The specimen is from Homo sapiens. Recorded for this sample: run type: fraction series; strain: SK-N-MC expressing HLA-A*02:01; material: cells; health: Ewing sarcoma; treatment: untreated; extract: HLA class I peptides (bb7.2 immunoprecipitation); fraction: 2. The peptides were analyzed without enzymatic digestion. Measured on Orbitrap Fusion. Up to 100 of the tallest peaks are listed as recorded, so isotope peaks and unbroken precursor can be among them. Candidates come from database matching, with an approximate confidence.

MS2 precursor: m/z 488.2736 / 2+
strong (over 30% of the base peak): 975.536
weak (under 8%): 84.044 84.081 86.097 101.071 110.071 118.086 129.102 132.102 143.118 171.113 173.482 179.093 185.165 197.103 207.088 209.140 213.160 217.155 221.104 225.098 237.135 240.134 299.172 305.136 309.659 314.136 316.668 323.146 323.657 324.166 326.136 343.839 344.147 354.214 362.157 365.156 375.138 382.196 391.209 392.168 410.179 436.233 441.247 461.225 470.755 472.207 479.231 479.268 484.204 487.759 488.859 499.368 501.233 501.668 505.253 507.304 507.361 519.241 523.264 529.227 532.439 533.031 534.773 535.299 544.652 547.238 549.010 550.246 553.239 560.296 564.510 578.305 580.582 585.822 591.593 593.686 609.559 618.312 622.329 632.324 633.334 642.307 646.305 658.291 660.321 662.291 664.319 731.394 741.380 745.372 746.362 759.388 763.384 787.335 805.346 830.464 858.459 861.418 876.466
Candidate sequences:
#1 VLGQHSHVV, probability 99%
Chemical formula: C43H70N14O12
Calculated monoisotopic mass: 974.5298 Da
Precursor mass error: +3.0 ppm
Explained intensity: 82%
Backbone bonds with an ion: 7 of 8
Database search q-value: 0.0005
Protein's organism: Homo sapiens
Precursor neutral mass: 974.533 Da
Order taken from the database: G3-Q4
Matched peaks: 84.044 [immonium Q-NH3], 86.097 [immonium L/I], 101.071 [immonium Q], 110.071 [immonium H], 118.086 [y1], 185.165 [a2], 213.160 [b2], 217.155 [y2], 299.172 [internal-LGQ], 323.146 [internal-GQH], 324.166 [internal-SHV], 344.147 [internal-HSH-H2O], 354.214 [y3], 362.157 [internal-HSH], 382.196 [y7 2+], 410.179 [internal-GQHS], 436.233 [internal-LGQH], 441.247 [y4], 461.225 [internal-HSHV], 479.268 [precursor-H2O 2+], 507.304 [a5], 535.299 [b5], 560.296 [y5-H2O], 578.305 [y5], 622.329 [b6], 731.394 [a7], 741.380 [b7-H2O], 745.372 [y7-H2O], 746.362 [y7-NH3], 759.388 [b7], 763.384 [y7], 830.464 [a8], 858.459 [b8], 876.466 [y8], 975.536 [precursor]